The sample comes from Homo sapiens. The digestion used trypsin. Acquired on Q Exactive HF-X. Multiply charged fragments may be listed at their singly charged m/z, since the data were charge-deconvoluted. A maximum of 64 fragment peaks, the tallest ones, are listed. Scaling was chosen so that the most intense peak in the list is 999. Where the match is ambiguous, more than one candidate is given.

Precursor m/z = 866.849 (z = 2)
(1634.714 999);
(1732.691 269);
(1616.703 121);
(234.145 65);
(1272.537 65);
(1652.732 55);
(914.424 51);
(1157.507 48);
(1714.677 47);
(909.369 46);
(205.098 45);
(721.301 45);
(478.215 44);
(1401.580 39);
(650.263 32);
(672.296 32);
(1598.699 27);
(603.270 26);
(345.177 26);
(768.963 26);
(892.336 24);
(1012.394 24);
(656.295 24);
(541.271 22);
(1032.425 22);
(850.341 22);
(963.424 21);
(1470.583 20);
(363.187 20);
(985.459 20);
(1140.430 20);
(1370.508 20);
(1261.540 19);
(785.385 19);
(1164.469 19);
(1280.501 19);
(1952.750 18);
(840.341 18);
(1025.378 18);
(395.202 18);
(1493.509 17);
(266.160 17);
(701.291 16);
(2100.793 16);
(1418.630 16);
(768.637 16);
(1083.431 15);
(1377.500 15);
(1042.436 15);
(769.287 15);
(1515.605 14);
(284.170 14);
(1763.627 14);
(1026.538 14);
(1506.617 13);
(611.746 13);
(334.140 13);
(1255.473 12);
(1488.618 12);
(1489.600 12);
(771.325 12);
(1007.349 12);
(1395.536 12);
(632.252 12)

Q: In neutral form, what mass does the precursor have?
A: Applying (m/z − 1.00728) × 2 yields 1731.683 Da.

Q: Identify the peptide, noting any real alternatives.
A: {"SERTES(+79.97)LEAGDDESK": "fairly confident"}

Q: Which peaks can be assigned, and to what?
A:
ion	m/z
y2	234.145
y3-H2O	345.177
y3	363.187
y4	478.215
b5	603.270
y6-H2O	632.252
y6	650.263
b6-H3PO4	672.296
b13-H3PO4 2+	701.291
y7	721.301
b7-H3PO4	785.385
y8	850.341
b8-H3PO4	914.424
y9	963.424
b9-H3PO4	985.459
b8	1012.394
b9	1083.431
b11-H3PO4	1157.507
b11	1255.473
b12-H3PO4	1272.537
b12	1370.508
b13-H3PO4	1401.580
y13-H3PO4	1418.630
b14-H3PO4	1488.618
prec	1732.691

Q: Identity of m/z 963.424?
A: The peak at m/z 963.424 belongs to y9, i.e. the last 9 residues (LEAGDDESK), charge 1+.